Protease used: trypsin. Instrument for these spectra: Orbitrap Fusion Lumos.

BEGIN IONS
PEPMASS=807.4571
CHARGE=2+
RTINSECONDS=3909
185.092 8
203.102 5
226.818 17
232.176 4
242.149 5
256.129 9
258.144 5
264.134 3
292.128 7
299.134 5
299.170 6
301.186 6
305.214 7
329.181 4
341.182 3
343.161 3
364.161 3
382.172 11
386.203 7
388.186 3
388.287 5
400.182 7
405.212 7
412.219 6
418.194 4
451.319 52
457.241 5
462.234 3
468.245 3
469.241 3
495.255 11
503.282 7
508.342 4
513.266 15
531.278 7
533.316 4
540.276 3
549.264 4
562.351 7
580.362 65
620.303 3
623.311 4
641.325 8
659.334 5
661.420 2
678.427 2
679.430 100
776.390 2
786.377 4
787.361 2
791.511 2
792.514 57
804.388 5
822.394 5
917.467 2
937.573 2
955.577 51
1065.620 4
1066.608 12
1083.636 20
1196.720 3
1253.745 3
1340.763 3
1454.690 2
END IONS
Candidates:
  TTASGLQYIVEK[TMTpro] [99%]
PTMs: a TMTpro tag on K12; Chemical formula: C66[13C]7H121N15[15N]2O23; Share of listed intensity explained: 82%; Bonds covered: 10 of 11; Protein match: Peptidyl-prolyl cis-trans isomerase (fkpA, Q6MK44); Protein positions: 117-128
Explained peaks:
y1+: 451.32
y2+: 580.36
y3+: 679.43
y4+: 792.51
y5+: 955.58
y6+: 1083.64
y7+: 1196.72
y8+: 1253.75
y9+: 1340.76
b2+: 203.10
b5+: 418.19
b6+: 531.28
b7+: 659.33
b8+: 822.39
y2-H2O+: 562.35
y3-H2O+: 661.42
y5-H2O+: 937.57
y6-H2O+: 1065.62
y6-NH3+: 1066.61
y6-H2O++: 533.32
b2-H2O+: 185.09
b3-H2O+: 256.13
b4-H2O+: 343.16
b5-H2O+: 400.18
b6-H2O+: 513.27
b7-H2O+: 641.33
b8-H2O+: 804.39
b9-H2O+: 917.47
a6+: 503.28
internal LQ: 242.15
internal SGL: 258.14
internal QY-CO: 264.13
internal QY: 292.13
internal GLQ: 299.17
internal ASGL: 329.18
internal SGLQ: 386.20
internal LQY: 405.21
internal GLQY: 462.23
tag ion: 305.21